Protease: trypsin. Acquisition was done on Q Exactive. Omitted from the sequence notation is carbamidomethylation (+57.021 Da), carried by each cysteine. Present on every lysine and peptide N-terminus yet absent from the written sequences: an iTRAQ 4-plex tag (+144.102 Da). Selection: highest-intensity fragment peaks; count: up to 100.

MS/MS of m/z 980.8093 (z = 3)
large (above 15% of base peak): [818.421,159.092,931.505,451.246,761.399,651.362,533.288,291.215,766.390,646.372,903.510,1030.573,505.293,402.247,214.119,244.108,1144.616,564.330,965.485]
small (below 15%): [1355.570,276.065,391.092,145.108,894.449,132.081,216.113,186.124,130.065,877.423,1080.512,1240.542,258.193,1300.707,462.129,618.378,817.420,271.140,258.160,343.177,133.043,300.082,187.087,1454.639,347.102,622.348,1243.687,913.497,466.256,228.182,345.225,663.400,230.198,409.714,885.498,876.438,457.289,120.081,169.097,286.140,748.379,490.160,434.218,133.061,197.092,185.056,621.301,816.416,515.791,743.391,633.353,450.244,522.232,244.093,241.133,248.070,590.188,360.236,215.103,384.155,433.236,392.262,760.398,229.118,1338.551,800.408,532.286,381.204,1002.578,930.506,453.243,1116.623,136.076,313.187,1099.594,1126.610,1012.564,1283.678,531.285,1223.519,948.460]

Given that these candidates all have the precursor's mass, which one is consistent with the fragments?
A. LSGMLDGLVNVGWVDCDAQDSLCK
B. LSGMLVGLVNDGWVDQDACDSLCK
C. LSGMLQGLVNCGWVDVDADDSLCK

A, LSGMLDGLVNVGWVDCDAQDSLCK.

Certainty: firm, 99%
Ions assigned:
- 291.215: y1 +K
- 451.246: y2 +C
- 564.330: y3 +L
- 651.362: y4 +S
- 766.390: y5 +D
- 894.449: y6 +Q
- 965.485: y7 +A
- 1080.512: y8 +D
- 1240.542: y9 +C
- 1355.570: y10 +D
- 1454.639: y11 +V
- 258.193: b1 +L
- 345.225: b2 +S
- 402.247: b3 +G
- 533.288: b4 +M
- 646.372: b5 +L
- 761.399: b6 +D
- 818.421: b7 +G
- 931.505: b8 +L
- 1030.573: b9 +V
- 1144.616: b10 +N
- 1243.687: b11 +V
- 1300.707: b12 +G
- 433.236: y2-H2O
- 434.218: y2-NH3
- 633.353: y4-H2O
- 748.379: y5-H2O
- 876.438: y6-H2O
- 877.423: y6-NH3
- 948.460: y7-NH3
- 1223.519: y9-NH3
- 1338.551: y10-NH3
- 743.391: b6-H2O
- 800.408: b7-H2O
- 913.497: b8-H2O
- 1012.564: b9-H2O
- 1126.610: b10-H2O
- 1283.678: b12-NH3
- 230.198: a1
- 505.293: a4
- 618.378: a5
- 903.510: a8
- 1002.578: a9
- 1116.623: a10
- 186.124: internal-VN-CO
- 214.119: internal-VN
- 215.103: internal-VD
- 216.113: internal-GW-CO
- 229.118: internal-LD
- 244.093: internal-QD
- 244.108: internal-GW
- 248.070: internal-DC-CO
- 271.140: internal-NVG
- 276.065: internal-DC
- 286.140: internal-LDG
- 313.187: internal-VNV
- 343.177: internal-VGW
- 347.102: internal-CDA
- 391.092: internal-DCD
- 462.129: internal-DCDA
- 490.160: internal-VDCD
- 133.043: imm. C(cam)
- 159.092: imm. W
- 145.108: cleaved tag